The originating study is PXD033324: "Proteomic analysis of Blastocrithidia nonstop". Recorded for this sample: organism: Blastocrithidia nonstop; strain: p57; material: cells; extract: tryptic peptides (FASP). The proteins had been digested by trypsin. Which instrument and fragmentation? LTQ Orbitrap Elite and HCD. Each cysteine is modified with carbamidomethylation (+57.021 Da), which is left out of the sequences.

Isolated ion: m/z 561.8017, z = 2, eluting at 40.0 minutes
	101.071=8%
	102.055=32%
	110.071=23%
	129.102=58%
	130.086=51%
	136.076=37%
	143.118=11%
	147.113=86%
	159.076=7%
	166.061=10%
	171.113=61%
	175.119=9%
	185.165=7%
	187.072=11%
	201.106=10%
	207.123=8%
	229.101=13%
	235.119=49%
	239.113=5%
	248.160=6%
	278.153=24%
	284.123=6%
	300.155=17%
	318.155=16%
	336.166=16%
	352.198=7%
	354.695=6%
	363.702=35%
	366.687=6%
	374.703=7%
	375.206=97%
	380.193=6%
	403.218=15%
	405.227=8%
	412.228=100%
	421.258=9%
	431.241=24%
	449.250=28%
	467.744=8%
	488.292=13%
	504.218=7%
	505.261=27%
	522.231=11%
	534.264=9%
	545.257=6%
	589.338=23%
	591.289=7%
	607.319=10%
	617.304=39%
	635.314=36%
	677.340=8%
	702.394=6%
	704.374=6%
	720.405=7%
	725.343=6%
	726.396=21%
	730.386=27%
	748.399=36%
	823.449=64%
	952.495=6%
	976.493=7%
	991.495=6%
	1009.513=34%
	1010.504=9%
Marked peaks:
ion	m/z
y1+	147.113
y2+	278.153
y3+	375.206
y4+	488.292
y5+	589.338
y6+	726.396
y6++	363.702
y7+	823.449
y7++	412.228
y8+	952.495
y9+	1009.513
y9++	505.261
b2+	171.113
b3+	300.155
b5+	534.264
b6+	635.314
b7+	748.399
b7++	374.703
b9+	976.493
y1-H2O+	129.102
y1-NH3+	130.086
y6-H2O++	354.695
y7-H2O++	403.218
y8-H2O++	467.744
y9-H2O+	991.495
b6-H2O+	617.304
b7-H2O+	730.386
a2+	143.118
a6+	607.319
a7+	720.405
int(GE-CO)	159.076
int(GE)	187.072
int(PM-CO)	201.106
int(PH-CO)	207.123
int(PM)	229.101
int(PH)	235.119
int(HT)	239.113
int(GEP)	284.123
int(PHT-H2O)	318.155
int(PHT)	336.166
int(HTI)	352.198
int(PHTI)	449.250
int(PHTIPM)	677.340
immonium E	102.055
immonium H	110.071
Sequences that fit:
- IGEPHTIPMK	almost certain, 99%
Modified residues: none
Formula: C50H83N13O14S
Bond coverage: 9 of 9
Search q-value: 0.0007
Neutral mass: 1121.589 Da